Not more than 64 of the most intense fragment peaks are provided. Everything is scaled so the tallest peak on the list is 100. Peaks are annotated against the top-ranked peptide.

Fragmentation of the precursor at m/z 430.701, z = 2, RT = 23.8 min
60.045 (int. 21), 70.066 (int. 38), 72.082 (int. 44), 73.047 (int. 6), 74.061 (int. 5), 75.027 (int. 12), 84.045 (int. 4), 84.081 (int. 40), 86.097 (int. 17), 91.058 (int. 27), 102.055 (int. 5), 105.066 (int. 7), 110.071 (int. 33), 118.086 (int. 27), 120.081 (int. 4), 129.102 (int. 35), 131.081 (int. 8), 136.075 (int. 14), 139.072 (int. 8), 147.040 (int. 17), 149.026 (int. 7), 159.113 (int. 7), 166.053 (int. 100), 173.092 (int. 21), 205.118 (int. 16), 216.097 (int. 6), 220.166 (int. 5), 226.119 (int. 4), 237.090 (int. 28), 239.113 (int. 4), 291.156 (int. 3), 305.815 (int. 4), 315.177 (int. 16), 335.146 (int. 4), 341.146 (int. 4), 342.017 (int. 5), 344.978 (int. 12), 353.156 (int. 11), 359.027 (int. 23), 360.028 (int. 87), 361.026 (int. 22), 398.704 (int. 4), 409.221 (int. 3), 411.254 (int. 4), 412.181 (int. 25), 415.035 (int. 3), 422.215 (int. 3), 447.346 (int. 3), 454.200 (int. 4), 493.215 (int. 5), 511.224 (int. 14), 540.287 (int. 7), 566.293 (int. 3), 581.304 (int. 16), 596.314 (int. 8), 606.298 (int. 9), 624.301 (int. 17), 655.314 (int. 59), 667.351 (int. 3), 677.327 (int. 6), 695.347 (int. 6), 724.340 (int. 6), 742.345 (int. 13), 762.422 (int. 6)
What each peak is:
166.05: y1
110.07: H immonium
237.09: y2
60.05: a1
173.09: y2-CH4SO
86.10: L/I immonium
581.30: y6-CH4SO
511.22: b5
353.16: b3
606.30: b6-H2O
216.10: b2
695.35: b7
74.06: T immonium
493.22: b5-H2O
102.06: y1-CH4SO
454.20: b4
84.05: Q-NH3 immonium
335.15: b3-H2O
667.35: a7
409.22: internal-HTGL
First choice: SQHTGLAM(ox)
Probability correct: 0.99
Competing matches: none in contention
Modified residues: oxidation on M8
Calculated mass: 859.3858 Da
Explained intensity: 32%
Backbone bonds with an ion: 6 of 7
Protein match: Phosphatidylinositol 4-kinase alpha (PI4KA, P42356)
Location: 1095-1102
Protein's organism: Homo sapiens
Order not fixed by the main ion series: S1-Q2
Apparently also in the isolation window: SARPAGDSV (2+, m/z 430.22): y1 118.09, y2 205.12, b3 315.18, b6 540.29, b7 655.31, b8 742.35

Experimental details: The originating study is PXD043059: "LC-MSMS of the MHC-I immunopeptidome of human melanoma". Sample origin: Homo sapiens. The sample: extract: MHC class I immunoprecipitated peptides. Proteolytic digestion was not part of the sample preparation. Measured on orbitrap.